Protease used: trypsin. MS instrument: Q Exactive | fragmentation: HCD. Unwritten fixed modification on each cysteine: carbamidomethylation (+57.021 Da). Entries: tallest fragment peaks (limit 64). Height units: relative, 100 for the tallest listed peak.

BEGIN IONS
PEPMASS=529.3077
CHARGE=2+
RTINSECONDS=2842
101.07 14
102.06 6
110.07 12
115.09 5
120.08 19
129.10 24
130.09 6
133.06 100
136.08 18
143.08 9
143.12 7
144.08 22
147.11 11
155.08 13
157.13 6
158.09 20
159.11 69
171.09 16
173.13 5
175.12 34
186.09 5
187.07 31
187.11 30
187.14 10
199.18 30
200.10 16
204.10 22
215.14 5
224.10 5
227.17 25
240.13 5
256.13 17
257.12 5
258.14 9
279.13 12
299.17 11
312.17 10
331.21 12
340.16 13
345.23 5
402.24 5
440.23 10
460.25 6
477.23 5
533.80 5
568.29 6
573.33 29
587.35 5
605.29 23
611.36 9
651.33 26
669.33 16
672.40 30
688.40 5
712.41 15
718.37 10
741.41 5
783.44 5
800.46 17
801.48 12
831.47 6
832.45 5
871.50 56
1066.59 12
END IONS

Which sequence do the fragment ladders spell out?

Precursor (2+) at m/z 529.3077: neutral mass 1056.601 Da.

y series, C-terminal end first, starting from the mass of water plus a proton (19.018):
y1 175.12: +156.10 = R
y(n) 331.21: +156.09 = perhaps R, or G + V (order unknown)
y(n) 460.25: +129.04 = E
y(n) 573.33: +113.08 = L/I
y(n) 672.40: +99.07 = V
y(n) 800.46: +128.06 = Q
y(n) 871.50: +71.04 = A
Subtracting the last y ion from MH+: 186.11 = perhaps S + V (order unknown)

b ions read from the N-terminal end; the starting point is a proton (1.007):
b2 187.11: +186.10 = perhaps S + V (order unknown)
b3 258.14: +71.03 = A

From these steps alone: <186.10>AQVLE<156.09>R. L is written for L/I.

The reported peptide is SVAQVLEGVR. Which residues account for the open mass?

186.10 = SV (calculated 186.100)
156.09 = GV (calculated 156.090)
Whole peptide: calculated 1056.593 Da, measured 1056.601.

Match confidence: very likely
Annotated peaks:
  159.11 a2
  871.50 y8
  175.12 y1
  187.11 b2
  672.40 y6
  573.33 y5
  158.09 y1-NH3
  800.46 y7
  101.07 Imm-Q
  331.21 y3
  299.17 internal VAQ
  258.14 b3
  102.06 Imm-E
  460.25 y4
  783.44 y7-NH3
  240.13 b3-H2O